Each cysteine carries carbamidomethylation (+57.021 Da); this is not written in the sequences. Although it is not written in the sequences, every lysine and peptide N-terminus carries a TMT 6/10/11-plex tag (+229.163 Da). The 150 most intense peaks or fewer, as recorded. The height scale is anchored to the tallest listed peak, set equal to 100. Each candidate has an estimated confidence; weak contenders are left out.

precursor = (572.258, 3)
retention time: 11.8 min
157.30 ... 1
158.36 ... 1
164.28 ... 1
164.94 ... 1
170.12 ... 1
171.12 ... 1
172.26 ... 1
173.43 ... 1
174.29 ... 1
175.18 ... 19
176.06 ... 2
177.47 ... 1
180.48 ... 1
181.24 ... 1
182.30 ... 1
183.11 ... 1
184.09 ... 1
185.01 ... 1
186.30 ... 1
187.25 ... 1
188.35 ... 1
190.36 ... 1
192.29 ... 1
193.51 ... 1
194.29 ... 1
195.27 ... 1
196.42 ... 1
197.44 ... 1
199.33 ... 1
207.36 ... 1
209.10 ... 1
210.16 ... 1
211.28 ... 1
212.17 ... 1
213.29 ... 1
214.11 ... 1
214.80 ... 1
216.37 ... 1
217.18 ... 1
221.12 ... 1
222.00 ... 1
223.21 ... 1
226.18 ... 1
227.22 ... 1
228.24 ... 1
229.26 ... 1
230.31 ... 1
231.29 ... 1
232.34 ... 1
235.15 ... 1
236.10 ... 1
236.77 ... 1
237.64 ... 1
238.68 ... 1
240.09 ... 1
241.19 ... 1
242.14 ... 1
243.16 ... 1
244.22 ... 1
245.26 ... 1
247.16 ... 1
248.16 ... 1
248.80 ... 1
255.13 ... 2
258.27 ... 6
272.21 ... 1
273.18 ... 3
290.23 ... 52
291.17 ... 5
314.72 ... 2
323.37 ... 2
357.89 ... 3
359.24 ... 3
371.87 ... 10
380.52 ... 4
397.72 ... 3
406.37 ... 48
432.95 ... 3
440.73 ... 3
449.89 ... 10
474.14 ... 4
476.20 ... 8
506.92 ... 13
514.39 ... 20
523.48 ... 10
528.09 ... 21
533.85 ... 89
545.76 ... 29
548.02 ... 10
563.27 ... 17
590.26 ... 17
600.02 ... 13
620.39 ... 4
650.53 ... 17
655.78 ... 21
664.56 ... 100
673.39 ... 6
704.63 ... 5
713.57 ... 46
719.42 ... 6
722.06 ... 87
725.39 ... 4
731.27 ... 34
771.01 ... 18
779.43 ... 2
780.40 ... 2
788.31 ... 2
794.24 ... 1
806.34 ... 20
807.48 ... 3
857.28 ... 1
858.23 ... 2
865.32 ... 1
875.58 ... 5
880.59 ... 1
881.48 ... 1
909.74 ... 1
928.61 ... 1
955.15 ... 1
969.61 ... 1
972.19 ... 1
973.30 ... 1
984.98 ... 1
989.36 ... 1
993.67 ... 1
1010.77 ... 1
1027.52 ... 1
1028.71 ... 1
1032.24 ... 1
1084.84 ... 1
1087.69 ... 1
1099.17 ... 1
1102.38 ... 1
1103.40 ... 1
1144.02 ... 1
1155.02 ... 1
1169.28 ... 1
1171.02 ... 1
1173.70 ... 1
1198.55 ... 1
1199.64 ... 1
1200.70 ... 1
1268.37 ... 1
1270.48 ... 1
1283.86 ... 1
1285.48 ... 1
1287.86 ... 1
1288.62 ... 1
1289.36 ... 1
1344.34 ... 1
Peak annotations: 175.18 [y1], 258.27 [b2²⁺], 273.18 [y2-NH3], 290.23 [y2], 314.72 [b3²⁺], 359.24 [b1], 371.87 [b4²⁺], 406.37 [b5-H3PO4²⁺], 449.89 [b6-H3PO4²⁺], 476.20 [y4], 514.39 [b7-H3PO4²⁺], 563.27 [b7²⁺], 590.26 [y5], 600.02 [b9-H3PO4²⁺], 620.39 [b8²⁺], 664.56 [b10-H3PO4²⁺], 713.57 [b10²⁺], 719.42 [y6], 722.06 [b11-H3PO4²⁺], 725.39 [b4-NH3], 771.01 [b11²⁺], 806.34 [y7], 807.48 [y7 isotope]
Proposed sequence: ERLNS(ph)SENGEDR
Certainty: good
Other candidates: ERLNSS(ph)ENGEDR, speculative
Too few site-determining ions to place the modification firmly.
PTMs: phosphorylation on S5
Matched intensity: 61%
Backbone bonds with an ion: 10 of 11
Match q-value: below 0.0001
Source protein: Arginine/serine-rich coiled-coil protein 2 (RSRC2, Q7L4I2)
Protein's organism: Homo sapiens
Measured neutral mass: 1713.752 Da
Stretches of unproven order: G9-E10

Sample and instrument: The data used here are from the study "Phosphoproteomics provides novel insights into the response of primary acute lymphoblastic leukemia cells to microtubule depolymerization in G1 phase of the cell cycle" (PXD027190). Sampled organism(s): Homo sapiens. The study asks which protein expression and phosphorylation changes follow microtubule depolymerization by vincristine in G1-phase primary acute lymphoblastic leukemia cells. Elutriated G1 cells were treated with vehicle or vincristine for 12 h, with or without palbociclib pretreatment to block death induction, in biological triplicate and measured by TMT-multiplexed phosphoproteomics and total proteomics. Experimental condition: strain: ALL-5 primary acute lymphoblastic leukemia cells; material: cells (G1 phase, elutriated); health: acute lymphoblastic leukemia; medium: Iscove's Modified Dulbecco's Medium with supplements; extract: phosphopeptide enriched (TiO2 and Fe-NTA). Enzyme: trypsin. The mass spectrometer used for acquisition was Orbitrap Fusion Lumos. Fragment m/z values are accurate only to about 0.5.